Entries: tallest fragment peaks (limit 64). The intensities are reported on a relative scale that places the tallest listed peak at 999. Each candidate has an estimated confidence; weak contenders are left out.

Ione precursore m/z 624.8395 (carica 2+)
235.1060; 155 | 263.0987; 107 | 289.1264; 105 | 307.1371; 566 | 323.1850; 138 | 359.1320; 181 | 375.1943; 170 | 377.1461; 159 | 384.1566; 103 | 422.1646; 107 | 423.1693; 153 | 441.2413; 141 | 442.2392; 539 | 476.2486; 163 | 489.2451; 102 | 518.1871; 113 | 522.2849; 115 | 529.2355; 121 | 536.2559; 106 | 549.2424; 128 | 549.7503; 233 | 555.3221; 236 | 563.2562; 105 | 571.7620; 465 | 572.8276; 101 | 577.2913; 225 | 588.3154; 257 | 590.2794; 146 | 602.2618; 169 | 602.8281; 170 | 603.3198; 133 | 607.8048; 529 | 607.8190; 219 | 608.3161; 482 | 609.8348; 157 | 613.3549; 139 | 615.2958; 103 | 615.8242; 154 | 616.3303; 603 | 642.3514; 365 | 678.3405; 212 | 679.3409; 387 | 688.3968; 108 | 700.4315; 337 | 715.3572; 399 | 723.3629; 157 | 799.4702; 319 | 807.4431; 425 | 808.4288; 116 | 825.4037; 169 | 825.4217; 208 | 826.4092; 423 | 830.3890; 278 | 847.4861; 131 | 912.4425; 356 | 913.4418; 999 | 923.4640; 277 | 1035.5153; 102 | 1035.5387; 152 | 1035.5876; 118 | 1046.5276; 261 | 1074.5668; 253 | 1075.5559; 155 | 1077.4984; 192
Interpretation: (cam)-RIDISPSTFR [60%]
Neutral mass: 1247.664 Da
Fragment ions:
mz,ion
442.2392,b3
555.3221,b4
615.8242,precursor-H2O++
616.3303,precursor-NH3++
642.3514,b5
807.4431,y7
808.4288,b7-H2O
1035.5387,y9
1074.5668,b9

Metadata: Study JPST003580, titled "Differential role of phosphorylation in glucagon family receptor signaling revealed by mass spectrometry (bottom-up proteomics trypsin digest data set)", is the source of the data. Sample source (organism): Homo sapiens. Digestion protease: trypsin.